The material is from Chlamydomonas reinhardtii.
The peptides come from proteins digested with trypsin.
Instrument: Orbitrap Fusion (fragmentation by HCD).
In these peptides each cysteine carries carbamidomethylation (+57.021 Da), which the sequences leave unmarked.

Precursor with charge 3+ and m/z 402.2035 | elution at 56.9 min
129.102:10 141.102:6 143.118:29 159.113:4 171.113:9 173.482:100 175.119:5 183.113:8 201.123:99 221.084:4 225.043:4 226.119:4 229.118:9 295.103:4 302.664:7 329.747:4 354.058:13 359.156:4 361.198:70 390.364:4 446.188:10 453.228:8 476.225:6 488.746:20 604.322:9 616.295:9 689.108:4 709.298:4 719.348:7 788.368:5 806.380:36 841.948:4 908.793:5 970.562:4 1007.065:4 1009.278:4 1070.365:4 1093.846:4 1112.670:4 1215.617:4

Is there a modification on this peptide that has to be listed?
Modifications to report: none.

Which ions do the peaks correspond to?
AV-CO internal	143.118
AV internal	171.113
y1	175.119
a2	201.123
b2	229.118
y4++	302.664
DKD internal	359.156
y2	361.198
SDKD internal	446.188
y7++	453.228
y3	476.225
y8++	488.746
y4	604.322
y5	719.348
y6-H2O	788.368
y6	806.380

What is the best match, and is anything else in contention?
DLAVSDKDWR [confident, 99%]

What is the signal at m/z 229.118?
m/z: 229.118 | Ion: b2 | Description: the first 2 residues (DL), charge 1+

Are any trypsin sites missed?
1 left uncut: after K7.

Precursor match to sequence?
The expected m/z is 402.2034, making the error +0.2 ppm.